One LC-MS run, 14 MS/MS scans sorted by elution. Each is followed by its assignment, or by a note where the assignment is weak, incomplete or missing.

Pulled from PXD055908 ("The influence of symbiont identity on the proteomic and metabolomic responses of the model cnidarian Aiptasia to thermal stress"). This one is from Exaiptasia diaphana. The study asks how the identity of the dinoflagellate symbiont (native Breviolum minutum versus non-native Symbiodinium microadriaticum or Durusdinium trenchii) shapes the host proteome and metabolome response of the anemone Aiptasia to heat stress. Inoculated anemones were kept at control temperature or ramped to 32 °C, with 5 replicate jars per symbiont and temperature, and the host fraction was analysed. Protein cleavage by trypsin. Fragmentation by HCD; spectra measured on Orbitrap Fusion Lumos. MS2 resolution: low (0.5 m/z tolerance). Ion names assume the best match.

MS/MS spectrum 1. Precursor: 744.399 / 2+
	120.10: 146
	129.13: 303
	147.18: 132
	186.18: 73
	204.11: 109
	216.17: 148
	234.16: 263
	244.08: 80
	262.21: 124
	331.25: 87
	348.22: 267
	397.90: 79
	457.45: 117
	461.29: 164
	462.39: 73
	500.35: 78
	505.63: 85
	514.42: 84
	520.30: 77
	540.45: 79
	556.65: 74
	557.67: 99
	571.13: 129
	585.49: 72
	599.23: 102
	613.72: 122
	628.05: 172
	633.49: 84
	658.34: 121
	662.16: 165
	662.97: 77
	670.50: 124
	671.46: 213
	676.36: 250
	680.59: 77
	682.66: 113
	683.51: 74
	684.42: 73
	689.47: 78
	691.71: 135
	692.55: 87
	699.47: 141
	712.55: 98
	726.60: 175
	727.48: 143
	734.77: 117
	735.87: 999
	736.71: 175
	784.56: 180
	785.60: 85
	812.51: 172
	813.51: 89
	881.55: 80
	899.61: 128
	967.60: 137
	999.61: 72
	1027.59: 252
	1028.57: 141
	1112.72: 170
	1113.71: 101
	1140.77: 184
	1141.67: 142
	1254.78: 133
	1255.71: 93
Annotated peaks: 147.18: y1 +K; 234.16: y2 +S; 348.22: y3 +N; 461.29: y4 +L; 676.36: y6 +SQ; 186.18: b1 +[Carbamidomethyl]-K; 457.45: b3 +RD; 585.49: b4 +Q; 699.47: b5 +N; 812.51: b6 +I; 899.61: b7 +S; 1027.59: b8 +Q; 514.42: b8^2; 1140.77: b9 +L; 1254.78: b10 +N; 628.05: b10^2; 129.13: y1-H2O; 216.17: y2-H2O; 331.25: y3-NH3; 397.90: b6-H2O^2; 881.55: b7-H2O; 671.46: a5; 999.61: a8; 735.87: p-H2O^2; 813.51: b6 iso1; 1028.57: b8 iso1; 1141.67: b9 iso1; 1255.71: b10 iso1
Proposed peptide: [Carbamidomethyl]-KRDQNISQLNSK
Chance of being right: 0.55
Other possibilities: KRD[Carbamidomethyl]QNISQLNSK - 0.10
The peaks do not settle the modification site.

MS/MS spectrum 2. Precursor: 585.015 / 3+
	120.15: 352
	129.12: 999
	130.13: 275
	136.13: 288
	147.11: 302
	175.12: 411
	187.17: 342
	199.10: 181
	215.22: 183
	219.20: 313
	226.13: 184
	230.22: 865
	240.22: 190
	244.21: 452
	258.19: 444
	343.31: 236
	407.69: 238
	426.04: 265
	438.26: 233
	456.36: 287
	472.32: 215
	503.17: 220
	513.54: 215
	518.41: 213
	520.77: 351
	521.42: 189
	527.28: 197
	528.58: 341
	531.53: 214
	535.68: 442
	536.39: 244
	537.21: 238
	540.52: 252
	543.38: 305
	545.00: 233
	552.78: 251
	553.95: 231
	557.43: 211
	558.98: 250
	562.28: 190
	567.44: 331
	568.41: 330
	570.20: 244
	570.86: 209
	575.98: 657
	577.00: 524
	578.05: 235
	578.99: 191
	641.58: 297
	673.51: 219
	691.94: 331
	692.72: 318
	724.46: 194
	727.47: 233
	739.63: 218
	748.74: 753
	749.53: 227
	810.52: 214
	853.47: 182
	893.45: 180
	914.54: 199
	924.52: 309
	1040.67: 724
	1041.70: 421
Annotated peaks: 147.11: y1 +K; 407.69: y7^2; 1040.67: y9 +PE; 520.77: y9^2; 641.58: y11^2 +KI; 691.94: y12^2 +T; 748.74: y13^2 +I; 258.19: b2 +[Carbamidomethyl]-SL; 810.52: b7; 129.12: y1-H2O; 240.22: b2-H2O; 230.22: a2; 343.31: a3; 472.32: b4 or y8^2; 1041.70: y9 iso1
Proposed peptide: [Carbamidomethyl]-SLITKIPEKRPNATK
Chance of being right: 0.70

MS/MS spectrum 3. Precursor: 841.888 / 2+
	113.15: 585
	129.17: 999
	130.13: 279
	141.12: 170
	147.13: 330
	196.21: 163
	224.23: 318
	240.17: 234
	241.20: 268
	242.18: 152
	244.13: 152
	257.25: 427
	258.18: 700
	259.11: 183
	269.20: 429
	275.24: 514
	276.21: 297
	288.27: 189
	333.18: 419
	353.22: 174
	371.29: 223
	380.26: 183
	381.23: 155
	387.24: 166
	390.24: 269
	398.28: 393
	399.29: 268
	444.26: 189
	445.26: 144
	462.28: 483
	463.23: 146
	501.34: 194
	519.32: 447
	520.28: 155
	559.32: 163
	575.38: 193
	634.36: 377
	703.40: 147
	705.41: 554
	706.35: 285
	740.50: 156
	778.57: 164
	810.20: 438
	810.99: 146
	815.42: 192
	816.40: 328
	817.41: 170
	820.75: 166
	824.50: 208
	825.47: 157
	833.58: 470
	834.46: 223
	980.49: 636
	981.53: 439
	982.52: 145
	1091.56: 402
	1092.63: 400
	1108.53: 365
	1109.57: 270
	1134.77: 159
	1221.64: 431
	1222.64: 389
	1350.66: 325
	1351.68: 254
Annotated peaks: 147.13: y1 +K; 275.24: y2 +Q; 390.24: y3 +D; 519.32: y4 +E; 634.36: y5 +D; 705.41: y6 +A; 353.22: y6^2; 980.49: y8 +FQ; 1108.53: y9 +Q; 1221.64: y10 +I; 1350.66: y11 +E; 333.18: b2 +[Carbamidomethyl]-M[Oxidation]K; 462.28: b3 +E; 575.38: b4 +I; 703.40: b5 +Q; 129.17: y1-H2O; 257.25: y2-H2O; 258.18: y2-NH3; 501.34: y4-H2O; 815.42: y7-H2O; 444.26: b3-H2O; 463.23: b3 iso1; 520.28: y4 iso1; 706.35: y6 iso1; 981.53: y8 iso1; 1109.57: y9 iso1; 1222.64: y10 iso1; 1351.68: y11 iso1
Proposed peptide: [Carbamidomethyl]-M[Oxidation]KEIQFQADEDQK
Chance of being right: 0.75

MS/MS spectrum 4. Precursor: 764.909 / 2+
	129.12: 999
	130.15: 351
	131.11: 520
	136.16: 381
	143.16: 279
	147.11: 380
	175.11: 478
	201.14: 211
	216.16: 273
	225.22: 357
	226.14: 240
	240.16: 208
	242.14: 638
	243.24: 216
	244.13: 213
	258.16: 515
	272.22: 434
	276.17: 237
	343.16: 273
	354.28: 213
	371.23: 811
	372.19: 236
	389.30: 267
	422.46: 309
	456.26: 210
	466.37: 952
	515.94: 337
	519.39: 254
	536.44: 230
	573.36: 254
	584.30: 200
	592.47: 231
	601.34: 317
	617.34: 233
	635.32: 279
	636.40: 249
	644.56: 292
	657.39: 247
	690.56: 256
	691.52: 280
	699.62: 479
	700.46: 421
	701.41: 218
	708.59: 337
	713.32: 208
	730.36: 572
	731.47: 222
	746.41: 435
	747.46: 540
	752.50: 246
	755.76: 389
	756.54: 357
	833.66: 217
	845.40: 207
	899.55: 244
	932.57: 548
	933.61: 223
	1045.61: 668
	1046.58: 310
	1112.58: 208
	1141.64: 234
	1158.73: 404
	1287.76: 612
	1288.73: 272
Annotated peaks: 147.11: y1 +K; 389.30: y3 +NK; 536.44: y4 +F; 730.36: y5 +H[Carbamidomethyl]; 845.40: y6 +D; 932.57: y7 +S; 1045.61: y8 +L; 1158.73: y9 +I; 1287.76: y10 +E; 644.56: y10^2; 708.59: y11^2 +Q; 242.14: b2 +IQ; 371.23: b3 +E; 129.12: y1-H2O; 519.39: y4-NH3; 713.32: y5-NH3; 1141.64: y9-NH3; 225.22: b2-NH3; 354.28: b3-NH3; 466.37: b4-H2O; 343.16: a3; 456.26: a4; 1112.58: a9; 755.76: p-H2O^2; 372.19: b3 iso1; 731.47: y5 iso1; 933.61: y7 iso1; 1046.58: y8 iso1; 1288.73: y10 iso1
Proposed peptide: IQEILSDH[Carbamidomethyl]FNKK
Chance of being right: 0.75

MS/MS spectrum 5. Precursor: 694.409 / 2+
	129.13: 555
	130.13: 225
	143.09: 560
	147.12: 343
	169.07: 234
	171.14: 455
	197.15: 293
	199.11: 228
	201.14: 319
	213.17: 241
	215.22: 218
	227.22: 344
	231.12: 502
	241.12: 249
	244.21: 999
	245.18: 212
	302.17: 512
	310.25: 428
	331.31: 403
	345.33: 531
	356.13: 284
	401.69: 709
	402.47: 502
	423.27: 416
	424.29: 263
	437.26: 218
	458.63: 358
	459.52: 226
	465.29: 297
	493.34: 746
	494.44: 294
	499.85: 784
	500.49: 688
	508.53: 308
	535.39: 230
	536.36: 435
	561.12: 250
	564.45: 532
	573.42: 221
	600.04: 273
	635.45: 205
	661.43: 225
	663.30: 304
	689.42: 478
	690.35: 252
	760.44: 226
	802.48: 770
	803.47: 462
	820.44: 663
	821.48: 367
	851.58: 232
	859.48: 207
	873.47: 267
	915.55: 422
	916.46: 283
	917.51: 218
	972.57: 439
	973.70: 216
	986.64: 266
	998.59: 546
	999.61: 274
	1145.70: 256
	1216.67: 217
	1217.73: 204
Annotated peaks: 147.12: y1 +K; 244.21: y2 +P; 851.58: y8; 1216.67: y11 +DHI; 171.14: b2 +VA; 423.27: b4 +DH; 536.36: b5 +I; 820.44: b8 +LGN; 129.13: y1-H2O; 600.04: y11-H2O^2; 635.45: y12-H2O^2; 802.48: b8-H2O; 143.09: a2; 803.47: b8-H2O iso1; 821.48: b8 iso1; 1217.73: y11 iso1
Proposed peptide: VADHILGNPLLPK with an M+1 precursor
Chance of being right: 0.99

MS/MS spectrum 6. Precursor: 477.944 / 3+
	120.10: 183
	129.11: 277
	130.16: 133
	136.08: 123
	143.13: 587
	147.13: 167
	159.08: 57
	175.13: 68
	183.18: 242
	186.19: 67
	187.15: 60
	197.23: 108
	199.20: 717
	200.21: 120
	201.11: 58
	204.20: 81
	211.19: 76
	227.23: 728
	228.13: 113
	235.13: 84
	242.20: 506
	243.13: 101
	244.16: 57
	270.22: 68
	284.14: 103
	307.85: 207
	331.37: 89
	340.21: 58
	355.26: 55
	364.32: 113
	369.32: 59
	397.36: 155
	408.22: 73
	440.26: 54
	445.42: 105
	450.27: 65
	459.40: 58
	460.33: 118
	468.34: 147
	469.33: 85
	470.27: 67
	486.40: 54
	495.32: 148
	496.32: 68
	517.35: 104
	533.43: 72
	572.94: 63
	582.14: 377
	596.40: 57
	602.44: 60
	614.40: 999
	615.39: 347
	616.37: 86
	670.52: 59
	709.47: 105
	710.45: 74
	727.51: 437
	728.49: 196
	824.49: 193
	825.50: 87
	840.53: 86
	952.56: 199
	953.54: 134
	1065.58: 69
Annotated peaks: 147.13: y1 +K; 204.20: y2 +G; 408.22: y4 +GF; 495.32: y5 +S; 709.47: y7 +TI; 355.26: y7^2; 952.56: y9 +KD; 1065.58: y10 +L; 533.43: y10^2; 582.14: y11^2 +P; 270.22: b2 +[Carbamidomethyl]-LV; 129.11: y1-H2O; 186.19: y2-H2O; 572.94: y11-H2O^2; 460.33: b8-H2O^2; 143.13: a1; 242.20: a2; 824.49: y8 or b7; 120.10: imm. F; 953.54: y9 iso1
Proposed peptide: [Carbamidomethyl]-LVPLKDTISGFGK
Chance of being right: 0.70

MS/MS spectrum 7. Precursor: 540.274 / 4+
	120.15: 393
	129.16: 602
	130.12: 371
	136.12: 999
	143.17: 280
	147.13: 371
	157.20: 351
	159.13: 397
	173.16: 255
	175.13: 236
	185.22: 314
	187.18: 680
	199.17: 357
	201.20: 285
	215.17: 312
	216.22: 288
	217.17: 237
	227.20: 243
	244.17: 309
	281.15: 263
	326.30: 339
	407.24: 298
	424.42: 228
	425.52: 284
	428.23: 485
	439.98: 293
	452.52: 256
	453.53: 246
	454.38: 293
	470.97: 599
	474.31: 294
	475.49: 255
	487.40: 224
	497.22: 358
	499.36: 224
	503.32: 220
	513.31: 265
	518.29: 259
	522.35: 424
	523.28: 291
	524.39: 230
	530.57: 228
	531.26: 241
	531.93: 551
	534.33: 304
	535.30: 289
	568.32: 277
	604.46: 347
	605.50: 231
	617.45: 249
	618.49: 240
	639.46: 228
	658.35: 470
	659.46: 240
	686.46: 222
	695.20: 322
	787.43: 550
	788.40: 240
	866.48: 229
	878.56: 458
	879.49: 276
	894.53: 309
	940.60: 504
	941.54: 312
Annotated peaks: 147.13: y1 +K; 878.56: y7; 439.98: y7^2; 604.46: y10^2 +DTI; 185.22: b2 +AL; 428.23: b4 +RS; 658.35: b6 +DD; 787.43: b7 +E; 129.16: y1-H2O; 157.20: a2; 120.15: imm. F; 136.12: imm. Y; 659.46: b6 iso1; 788.40: b7 iso1; 879.49: y7 iso1
Proposed peptide: ALRSDDEYDTIDVELFKK with an M+1 precursor
Chance of being right: 0.99

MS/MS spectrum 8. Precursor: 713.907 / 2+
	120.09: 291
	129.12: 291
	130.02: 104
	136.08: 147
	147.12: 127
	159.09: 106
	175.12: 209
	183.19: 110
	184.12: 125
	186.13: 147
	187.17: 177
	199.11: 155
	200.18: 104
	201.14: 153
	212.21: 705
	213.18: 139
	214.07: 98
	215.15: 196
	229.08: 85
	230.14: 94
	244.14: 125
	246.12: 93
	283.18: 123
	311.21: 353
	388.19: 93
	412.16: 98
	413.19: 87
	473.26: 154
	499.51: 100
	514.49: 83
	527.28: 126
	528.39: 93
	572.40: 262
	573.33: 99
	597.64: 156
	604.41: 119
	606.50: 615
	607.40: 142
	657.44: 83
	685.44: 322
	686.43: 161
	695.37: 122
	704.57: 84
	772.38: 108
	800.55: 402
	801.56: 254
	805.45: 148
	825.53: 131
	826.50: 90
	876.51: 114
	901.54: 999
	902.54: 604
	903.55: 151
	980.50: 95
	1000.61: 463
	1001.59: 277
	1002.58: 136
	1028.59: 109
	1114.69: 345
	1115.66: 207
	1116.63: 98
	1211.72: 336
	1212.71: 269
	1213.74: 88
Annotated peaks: 175.12: y1 +R; 246.12: y2 +A; 473.26: y4 +NI; 572.40: y5 +V; 685.44: y6 +I; 800.55: y7 +D; 901.54: y8 +T; 1000.61: y9 +V; 1114.69: y10 +N; 1211.72: y11 +P; 606.50: y11^2; 215.15: b2 +LT; 187.17: a2; 704.57: p-H2O^2; 573.33: y5 iso1; 686.43: y6 iso1; 801.56: y7 iso1; 902.54: y8 iso1; 1001.59: y9 iso1; 1115.66: y10 iso1; 1212.71: y11 iso1
Proposed peptide: LTPNVTDIVNIAR with an M+1 precursor
Chance of being right: 0.98

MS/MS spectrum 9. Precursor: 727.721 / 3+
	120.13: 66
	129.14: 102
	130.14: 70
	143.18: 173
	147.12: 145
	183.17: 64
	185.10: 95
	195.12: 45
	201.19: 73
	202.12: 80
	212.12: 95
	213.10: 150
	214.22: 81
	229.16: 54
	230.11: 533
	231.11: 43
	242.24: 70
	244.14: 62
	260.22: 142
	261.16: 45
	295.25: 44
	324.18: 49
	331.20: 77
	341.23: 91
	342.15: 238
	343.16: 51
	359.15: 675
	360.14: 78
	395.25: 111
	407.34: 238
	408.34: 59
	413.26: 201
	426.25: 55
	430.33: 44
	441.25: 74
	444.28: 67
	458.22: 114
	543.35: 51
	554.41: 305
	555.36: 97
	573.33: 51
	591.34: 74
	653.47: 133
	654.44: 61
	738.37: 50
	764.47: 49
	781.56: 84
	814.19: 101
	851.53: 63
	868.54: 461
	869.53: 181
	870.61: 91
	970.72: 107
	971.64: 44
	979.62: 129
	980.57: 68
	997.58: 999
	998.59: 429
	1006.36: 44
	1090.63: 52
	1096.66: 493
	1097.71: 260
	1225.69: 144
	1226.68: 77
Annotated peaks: 147.12: y1 +K; 430.33: y4 +PDA; 543.35: y5 +I; 244.14: b2 +KD; 129.14: y1-H2O; 201.19: y2-NH3; 413.26: y4-NH3; 653.47: y6-H2O; 120.13: imm. F
Proposed peptide: KDVVIGEETFYLDKIPDAK with an M+1 precursor
Chance of being right: 0.55

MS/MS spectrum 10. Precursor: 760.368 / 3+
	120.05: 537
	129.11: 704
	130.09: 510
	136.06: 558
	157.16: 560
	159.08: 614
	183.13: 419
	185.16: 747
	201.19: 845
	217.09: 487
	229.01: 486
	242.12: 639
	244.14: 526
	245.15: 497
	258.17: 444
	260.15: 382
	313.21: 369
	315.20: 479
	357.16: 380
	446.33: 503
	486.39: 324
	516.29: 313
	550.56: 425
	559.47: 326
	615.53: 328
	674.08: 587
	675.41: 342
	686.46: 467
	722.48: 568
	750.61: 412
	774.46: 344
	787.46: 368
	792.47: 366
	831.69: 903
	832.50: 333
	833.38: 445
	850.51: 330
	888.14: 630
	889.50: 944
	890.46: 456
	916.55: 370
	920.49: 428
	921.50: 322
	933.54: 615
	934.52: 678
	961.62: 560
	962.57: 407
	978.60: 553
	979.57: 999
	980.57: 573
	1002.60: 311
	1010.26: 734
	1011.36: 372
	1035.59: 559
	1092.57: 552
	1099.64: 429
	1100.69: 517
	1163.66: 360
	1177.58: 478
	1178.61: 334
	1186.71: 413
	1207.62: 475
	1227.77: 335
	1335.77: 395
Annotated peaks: 686.46: y6; 920.49: y8 +YA; 1035.59: y9 +D; 1163.66: y10 +K; 675.41: y11^2 +W; 831.69: y14^2 +AQL; 888.14: y15^2 +I; 961.62: y16^2 +F; 1010.26: y17^2 +P; 260.15: b3 +SGD; 357.16: b4 +P; 157.16: y1-H2O; 120.05: imm. F; 136.06: imm. Y; 159.08: imm. W; 921.50: y8 iso1
Proposed peptide: SGDPFIAQLWKDYATEGHSR with an M+1 precursor
Chance of being right: 0.99

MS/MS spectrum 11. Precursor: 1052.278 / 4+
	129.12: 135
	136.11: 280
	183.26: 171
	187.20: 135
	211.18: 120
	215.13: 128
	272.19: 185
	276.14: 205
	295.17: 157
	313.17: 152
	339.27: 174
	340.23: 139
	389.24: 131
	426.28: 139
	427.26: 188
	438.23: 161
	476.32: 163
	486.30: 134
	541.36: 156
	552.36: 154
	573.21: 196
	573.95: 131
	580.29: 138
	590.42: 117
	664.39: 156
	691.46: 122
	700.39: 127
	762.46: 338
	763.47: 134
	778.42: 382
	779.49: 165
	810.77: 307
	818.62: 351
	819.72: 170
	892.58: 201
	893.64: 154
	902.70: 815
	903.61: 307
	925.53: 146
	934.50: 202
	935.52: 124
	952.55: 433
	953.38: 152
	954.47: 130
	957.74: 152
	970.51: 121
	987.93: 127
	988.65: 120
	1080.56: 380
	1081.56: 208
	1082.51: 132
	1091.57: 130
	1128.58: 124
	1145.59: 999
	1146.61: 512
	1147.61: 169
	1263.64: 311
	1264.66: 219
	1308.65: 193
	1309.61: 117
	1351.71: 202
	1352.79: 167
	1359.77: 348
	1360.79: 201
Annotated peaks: 389.24: y3 +ELK; 552.36: y4 +Y; 1080.56: y9; 818.62: y15^2; 902.70: y17^2 +PA; 778.42: y22^3; 952.55: y28^3; 427.26: b5; 590.42: b6 +Y; 1351.71: b12; 129.12: y1-H2O; 339.27: b4-NH3; 573.21: b6-NH3; 1091.57: b10-H2O; 934.50: a9; 1128.58: b22-H2O^2 or b33^3; 136.11: imm. Y; 1081.56: y9 iso1; 1352.79: b12 iso1
Proposed peptide: LGANAYPFKFELPPGSPSSVTLQPAPGDTGKPC[Carbamidomethyl]GVDYELK with an M+1 precursor
Chance of being right: 0.90

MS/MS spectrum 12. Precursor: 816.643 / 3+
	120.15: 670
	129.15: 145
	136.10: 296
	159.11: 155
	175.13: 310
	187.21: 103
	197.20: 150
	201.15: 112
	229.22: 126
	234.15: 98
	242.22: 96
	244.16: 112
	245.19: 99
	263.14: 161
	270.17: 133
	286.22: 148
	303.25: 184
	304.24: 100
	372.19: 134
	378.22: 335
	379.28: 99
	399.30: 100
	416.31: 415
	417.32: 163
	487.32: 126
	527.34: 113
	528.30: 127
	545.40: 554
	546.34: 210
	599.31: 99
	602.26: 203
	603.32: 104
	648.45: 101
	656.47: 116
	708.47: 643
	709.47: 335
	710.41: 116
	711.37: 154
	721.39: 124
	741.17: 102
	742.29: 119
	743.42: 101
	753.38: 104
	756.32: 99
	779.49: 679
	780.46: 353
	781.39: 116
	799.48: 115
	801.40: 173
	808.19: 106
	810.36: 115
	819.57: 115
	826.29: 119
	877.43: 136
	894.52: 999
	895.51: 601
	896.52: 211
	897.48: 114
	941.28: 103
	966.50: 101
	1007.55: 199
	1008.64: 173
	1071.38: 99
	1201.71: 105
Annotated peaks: 742.29: y6; 826.29: y15^2; 201.15: b2 +EA; 648.45: b12^2; 741.17: b14^2 +GQ; 129.15: y1-H2O; 966.50: y8 or b18^2; 810.36: p-H2O^3; 136.10: imm. Y
Proposed peptide: EAYDDDSDDDGPGQSHVQC[Carbamidomethyl]AHQ with an M+2 precursor
Chance of being right: 0.45

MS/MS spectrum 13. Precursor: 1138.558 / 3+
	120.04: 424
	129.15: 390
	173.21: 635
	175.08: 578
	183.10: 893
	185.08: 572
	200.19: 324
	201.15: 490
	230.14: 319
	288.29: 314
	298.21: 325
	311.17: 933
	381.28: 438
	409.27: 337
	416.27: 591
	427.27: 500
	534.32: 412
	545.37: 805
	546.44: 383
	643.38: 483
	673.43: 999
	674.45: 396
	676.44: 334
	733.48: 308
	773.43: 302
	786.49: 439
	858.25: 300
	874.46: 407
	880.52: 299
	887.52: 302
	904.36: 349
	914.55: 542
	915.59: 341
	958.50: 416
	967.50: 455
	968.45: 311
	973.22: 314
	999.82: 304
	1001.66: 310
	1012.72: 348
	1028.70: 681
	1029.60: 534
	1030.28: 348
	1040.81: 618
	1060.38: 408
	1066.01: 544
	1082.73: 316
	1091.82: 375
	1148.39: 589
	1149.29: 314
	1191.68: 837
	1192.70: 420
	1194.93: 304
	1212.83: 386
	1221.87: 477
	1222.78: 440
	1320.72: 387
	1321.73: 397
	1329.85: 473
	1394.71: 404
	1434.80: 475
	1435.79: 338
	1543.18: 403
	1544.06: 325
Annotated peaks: 175.08: y1 +R; 288.29: y2 +I; 416.27: y3 +Q; 545.37: y4 +E; 673.43: y5 +K; 786.49: y6 +I; 915.59: y7 +Q[Deamidated]; 1029.60: y8 +N; 1192.70: y9 +Y; 1321.73: y10 +E; 1435.79: y11 +N; 967.50: y15^2; 1091.82: y17^2 +TF; 1394.71: y22^2; 1543.18: y25^2 +PSI; 201.15: b2 +VT; 183.10: b2-H2O; 311.17: b3-H2O; 173.21: a2; 120.04: imm. F; 546.44: y4 iso1; 674.45: y5 iso1
Proposed peptide: VTQPSIETDFNTFEQLQNEYNQ[Deamidated]IKEQIR
Chance of being right: 0.30
Other possibilities: VTQPSIETDFNTFEQLQNEYN[Deamidated]QIKEQIR - 0.25; VTQPSIETDFNTFEQLQN[Deamidated]EYNQIKEQIR - 0.15; VTQPSIETDFNTFEQ[Deamidated]LQNEYNQIKEQIR - 0.05
The peaks do not settle the modification site.

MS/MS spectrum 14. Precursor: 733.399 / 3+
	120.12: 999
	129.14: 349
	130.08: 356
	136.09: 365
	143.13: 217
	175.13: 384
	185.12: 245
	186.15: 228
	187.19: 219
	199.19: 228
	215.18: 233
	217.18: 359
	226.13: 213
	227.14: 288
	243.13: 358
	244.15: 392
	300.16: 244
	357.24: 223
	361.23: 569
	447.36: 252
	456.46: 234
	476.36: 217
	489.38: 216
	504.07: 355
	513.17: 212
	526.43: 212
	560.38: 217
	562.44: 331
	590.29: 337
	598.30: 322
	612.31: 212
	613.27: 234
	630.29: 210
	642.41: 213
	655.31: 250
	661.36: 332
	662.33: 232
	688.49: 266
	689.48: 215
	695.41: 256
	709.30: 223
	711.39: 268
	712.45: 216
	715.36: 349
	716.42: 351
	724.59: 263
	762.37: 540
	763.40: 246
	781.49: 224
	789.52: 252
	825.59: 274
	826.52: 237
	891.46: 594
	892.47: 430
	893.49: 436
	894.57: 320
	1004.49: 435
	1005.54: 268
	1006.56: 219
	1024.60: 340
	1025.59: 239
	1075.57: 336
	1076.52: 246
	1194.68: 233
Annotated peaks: 175.13: y1 +R; 361.23: y2 +W; 476.36: y3 +D; 590.29: y4 +N; 661.36: y5 +A; 762.37: y6 +T; 891.46: y7 +E; 1004.49: y8 +L; 1075.57: y9 +A; 598.30: b5; 300.16: b5^2; 711.39: b6 +L; 456.46: b8^2 +LS; 1024.60: b9 +L; 513.17: b9^2; 562.44: b10^2 +V; 1194.68: b11 +A; 763.40: y6 iso1; 892.47: y7 iso1; 1005.54: y8 iso1; 1025.59: b9 iso1; 1076.52: y9 iso1
Proposed peptide: [Carbamidomethyl]-KLPDSLLSLVALETANDWR
Chance of being right: 0.55
Other possibilities: KLPD[Carbamidomethyl]SLLSLVALETANDWR - 0.05
The peaks do not settle the modification site.